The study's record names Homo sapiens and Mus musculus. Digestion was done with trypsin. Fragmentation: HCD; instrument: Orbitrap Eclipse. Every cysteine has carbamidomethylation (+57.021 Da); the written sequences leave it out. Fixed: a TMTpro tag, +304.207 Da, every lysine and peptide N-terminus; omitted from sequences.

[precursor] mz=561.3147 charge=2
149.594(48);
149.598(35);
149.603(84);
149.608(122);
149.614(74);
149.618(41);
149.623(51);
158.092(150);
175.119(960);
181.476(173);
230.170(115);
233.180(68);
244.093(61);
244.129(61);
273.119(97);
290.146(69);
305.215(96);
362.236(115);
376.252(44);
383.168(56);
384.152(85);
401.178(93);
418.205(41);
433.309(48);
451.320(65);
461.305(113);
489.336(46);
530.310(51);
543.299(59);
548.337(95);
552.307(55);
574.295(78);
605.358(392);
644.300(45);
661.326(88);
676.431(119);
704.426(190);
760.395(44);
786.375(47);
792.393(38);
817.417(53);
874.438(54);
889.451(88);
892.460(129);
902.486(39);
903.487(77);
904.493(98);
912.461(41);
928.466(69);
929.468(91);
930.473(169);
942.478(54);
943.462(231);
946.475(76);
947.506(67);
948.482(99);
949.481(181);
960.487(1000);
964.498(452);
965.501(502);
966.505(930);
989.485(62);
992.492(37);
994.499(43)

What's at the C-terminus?
Arginine, symbol R.

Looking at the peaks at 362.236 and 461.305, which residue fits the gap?
Here the gap is 99.069, a match for valine (V) with its residue mass of 99.068.

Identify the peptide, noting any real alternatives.
GVSGVQDR 99%

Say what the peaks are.
* 175.119 = y1
* 290.146 = y2
* 418.205 = y3
* 574.295 = y5
* 661.326 = y6
* 760.395 = y7
* 362.236 = b1
* 461.305 = b2
* 548.337 = b3
* 605.358 = b4
* 704.426 = b5
* 947.506 = b7
* 158.092 = y1-NH3
* 273.119 = y2-NH3
* 401.178 = y3-NH3
* 644.300 = y6-NH3
* 433.309 = a2
* 676.431 = a5
* 552.307 = p-H2O²⁺
* 244.129 = internal VSG
* 305.215 = intact tag

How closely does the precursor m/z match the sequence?
The calculated value is m/z 561.3153, and the resulting error is -1.1 ppm.

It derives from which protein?
Dihydropyrimidinase-related protein 5 (DPYSL5, Q9BPU6, Homo sapiens), residues 347 to 354; it is shared, with other genes numbering 1.